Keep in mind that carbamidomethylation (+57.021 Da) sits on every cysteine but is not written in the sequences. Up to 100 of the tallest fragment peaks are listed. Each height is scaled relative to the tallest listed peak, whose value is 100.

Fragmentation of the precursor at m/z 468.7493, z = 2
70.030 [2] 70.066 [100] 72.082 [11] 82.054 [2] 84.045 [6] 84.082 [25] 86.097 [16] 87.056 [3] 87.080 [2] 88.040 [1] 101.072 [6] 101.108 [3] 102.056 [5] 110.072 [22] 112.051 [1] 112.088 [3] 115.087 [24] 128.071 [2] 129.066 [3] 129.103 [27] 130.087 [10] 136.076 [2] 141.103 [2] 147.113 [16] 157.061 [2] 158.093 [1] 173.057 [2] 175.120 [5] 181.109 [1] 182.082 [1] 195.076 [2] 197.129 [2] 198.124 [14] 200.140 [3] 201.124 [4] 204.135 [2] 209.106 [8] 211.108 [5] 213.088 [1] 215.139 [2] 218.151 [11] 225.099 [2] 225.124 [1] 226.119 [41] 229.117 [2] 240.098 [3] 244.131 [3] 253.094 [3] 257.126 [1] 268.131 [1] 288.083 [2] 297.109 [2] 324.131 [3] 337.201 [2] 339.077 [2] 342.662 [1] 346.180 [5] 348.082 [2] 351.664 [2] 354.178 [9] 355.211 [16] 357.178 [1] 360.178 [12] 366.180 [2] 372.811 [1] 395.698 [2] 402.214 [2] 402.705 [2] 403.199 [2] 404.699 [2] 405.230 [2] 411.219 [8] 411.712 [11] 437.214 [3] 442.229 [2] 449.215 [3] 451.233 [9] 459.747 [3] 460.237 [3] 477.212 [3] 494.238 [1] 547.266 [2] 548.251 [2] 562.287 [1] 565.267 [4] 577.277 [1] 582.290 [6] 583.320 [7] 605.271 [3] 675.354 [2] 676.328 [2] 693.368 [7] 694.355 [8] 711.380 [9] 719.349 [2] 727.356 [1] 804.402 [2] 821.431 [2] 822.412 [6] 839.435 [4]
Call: PQQIDHAK
ID confidence: 99%
Molecular formula: C40H65N13O13 | Calculated monoisotopic mass: 935.4825 Da | Share of listed intensity explained: 75% | Bonds covered: 6 of 7 | Source protein: Far upstream element-binding protein 2 (KHSRP, Q92945) | Position in protein: 481-488 | Taxon: Homo sapiens | Neutral mass: 935.484 Da | Peptide ends: one end was not made by the enzyme | Residues the ladder does not order: I4-D5
Ion assignments: 70.066 is imm P, 84.045 is imm Q-NH3, 84.082 is imm K-NH3, 86.097 is imm L/I, 88.040 is imm D, 101.072 is imm Q, 101.108 is imm K, 110.072 is imm H, 129.103 is y1-H2O, 130.087 is y1-NH3, 147.113 is y1, 181.109 is HA-CO internal, 198.124 is a2, 200.140 is y2-H2O, 201.124 is y2-NH3, 209.106 is HA internal, 218.151 is y2, 225.099 is DH-CO internal, 226.119 is b2, 229.117 is ID internal, 253.094 is DH internal, 257.126 is QQ internal, 324.131 is DHA internal, 337.201 is y3-H2O, 351.664 is b6-NH3 2+, 354.178 is b3, 355.211 is y3, 357.178 is QID internal, 360.178 is b6 2+, 366.180 is IDH internal, 395.698 is b7 2+, 411.219 is y7-H2O 2+, 411.712 is y7-NH3 2+, 437.214 is IDHA internal, 459.747 is precursor-H2O 2+, 460.237 is precursor-NH3 2+, 494.238 is QIDH internal, 565.267 is b5-NH3, 582.290 is b5, 583.320 is y5, 693.368 is y6-H2O, 694.355 is y6-NH3, 711.380 is y6, 719.349 is b6, 821.431 is y7-H2O, 822.412 is y7-NH3, 839.435 is y7

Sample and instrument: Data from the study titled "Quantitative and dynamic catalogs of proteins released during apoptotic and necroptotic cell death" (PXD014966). Derived from Homo sapiens. The study maps proteins released by human myeloid cells undergoing TNF-induced apoptosis or necroptosis using label-free proteomics in time-course experiments. These runs are total proteomes of cells treated with vehicle, a caspase inhibitor, or TNF plus a SMAC mimetic for 1 to 7 hours. Conditions of this sample: time: 7 h; method: label-free. The proteins were cleaved with trypsin. MS/MS fragmentation: HCD.